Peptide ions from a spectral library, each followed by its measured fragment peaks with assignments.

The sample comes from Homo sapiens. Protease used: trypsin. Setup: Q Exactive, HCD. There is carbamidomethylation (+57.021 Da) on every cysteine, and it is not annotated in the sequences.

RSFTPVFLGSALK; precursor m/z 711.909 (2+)
110.071 38 / 120.081 299 immonium F / 129.102 507 y(1)-H2O+ / 130.086 365 y(1)-NH3+ / 136.076 242 / 147.113 808 y(1)+ / 157.108 70 / 177.971 34 / 181.097 86 / 198.087 71 internal GSA-H2O /
216.097 43 internal GSA / 240.134 109 / 242.186 97 y(2)-H2O+ / 260.197 447 y(2)+ / 261.159 45 internal FL / 267.116 198 / 292.129 79 / 303.872 50 / 331.233 188 y(3)+ / 340.133 76 /
344.692 77 b(6)++ / 387.201 46 / 418.226 285 b(7)++ / 418.265 154 y(4)+ / 474.768 287 b(8)++ / 475.289 253 y(5)+ / 492.256 155 b(4)+ / 503.279 307 b(9)++ / 537.789 150 b(10)-H2O++ / 546.795 89 b(10)++ /
573.308 75 b(11)-H2O++ / 588.370 169 y(6)+ / 660.382 117 a(6)+ / 671.348 43 b(6)-NH3+ / 688.376 575 b(6)+ / 689.894 118 / 702.902 243 p-H2O++ / 703.397 352 p-NH3++ / 735.438 137 y(7)+ / 774.411 52 /
807.451 90 a(7)+ / 818.456 66 / 835.444 924 b(7)+ / 920.535 231 a(8)+ / 931.559 171 y(9)+ / 948.529 307 b(8)+ / 1002.576 52 / 1005.549 278 b(9)+ / 1064.588 113 a(10)+ / 1074.571 229 b(10)-H2O+ /
1092.581 249 b(10)+ / 1103.571 49 / 1118.605 43 / 1119.602 45 / 1131.624 71 / 1135.625 526 a(11)+ / 1146.596 53 b(11)-NH3+ / 1163.618 1000 b(11)+ / 1248.708 450 a(12)+ / 1259.679 53 b(12)-NH3+ /
1266.700 75 y(12)+ / 1276.702 590 b(12)+ / 1294.720 99 / 1361.649 45
Chance of being right: 99%

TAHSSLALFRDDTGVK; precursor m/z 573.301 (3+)
102.055 163 / 110.071 1000 immonium H / 120.081 123 immonium F / 129.102 686 y(1)-H2O+ / 130.086 388 y(1)-NH3+ / 136.076 119 / 145.097 281 a(2)+ / 147.113 497 y(1)+ / 173.092 83 b(2)+ / 175.119 90 /
209.103 105 internal AH / 217.133 184 / 225.098 175 internal HS / 226.155 145 / 241.082 96 / 245.128 148 / 246.181 63 y(2)+ / 253.093 67 / 259.092 62 / 292.140 89 b(3)-H2O+ /
310.151 257 b(3)+ / 355.213 118 / 404.250 326 y(4)+ / 408.191 109 / 496.251 231 / 508.763 161 / 509.935 294 / 515.938 686 y(14)+++ / 539.616 68 y(15)+++ / 562.776 61 /
563.806 175 / 564.303 223 / 567.296 82 p-H2O+++ / 584.264 123 / 609.335 269 y(11)-NH3++ / 641.812 101 / 650.816 214 / 657.826 65 b(12)++ / 661.358 207 y(12)++ / 665.794 74 /
668.335 66 b(7)+ / 686.350 99 / 695.868 64 y(13)-H2O++ / 700.350 95 / 704.874 749 y(13)++ / 727.854 86 b(14)-H2O++ / 730.313 80 / 736.859 108 b(14)++ / 772.397 570 y(7)-H2O+ / 806.348 87 /
813.408 153 / 850.402 68 / 905.417 219 / 918.467 74 / 919.466 578 y(8)-H2O+ / 926.494 62 / 937.474 65 y(8)+ / 1005.497 187 / 1016.518 951 / 1076.535 68 /
1121.595 61 y(10)+ / 1163.568 147 / 1234.645 118 / 1262.637 122
Chance of being right: 99%

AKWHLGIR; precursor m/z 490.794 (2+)
102.055 51 / 110.071 432 immonium H / 120.081 54 / 129.102 1000 / 130.086 160 / 136.076 102 / 138.066 35 / 147.113 131 / 157.097 41 / 159.076 35 /
159.091 89 immonium W / 175.107 82 / 175.119 188 y(1)+ / 178.134 64 / 183.113 40 b(2)-NH3+ / 185.092 156 / 185.165 49 / 191.084 20 / 200.139 208 b(2)+ / 203.102 56 /
208.094 28 / 223.155 482 internal HL-CO / 239.149 57 / 240.134 42 / 251.150 269 internal HL / 258.145 44 / 268.165 34 / 286.139 57 / 298.187 150 y(5)++ / 306.159 21 /
324.145 103 internal WH / 333.177 108 / 338.666 143 / 345.224 164 y(3)+ / 380.185 39 / 382.713 167 y(6)-NH3++ / 386.218 94 b(3)+ / 391.227 180 y(6)++ / 437.229 47 internal WHL / 446.261 62 /
455.274 59 y(7)++ / 458.308 305 y(4)+ / 495.283 35 a(4)+ / 523.277 20 b(4)+ / 536.319 37 / 547.309 62 / 579.275 68 / 595.366 604 y(5)+ / 598.267 54 / 618.347 112 b(5)-H2O+ /
653.409 70 / 656.408 59 / 676.326 362 / 713.416 36 / 731.428 516 / 733.347 22 / 734.346 36 / 761.328 49 / 764.420 20 y(6)-NH3+ / 777.375 104 /
781.445 861 y(6)+ / 832.360 22 / 842.345 38 / 844.512 180
Chance of being right: 99%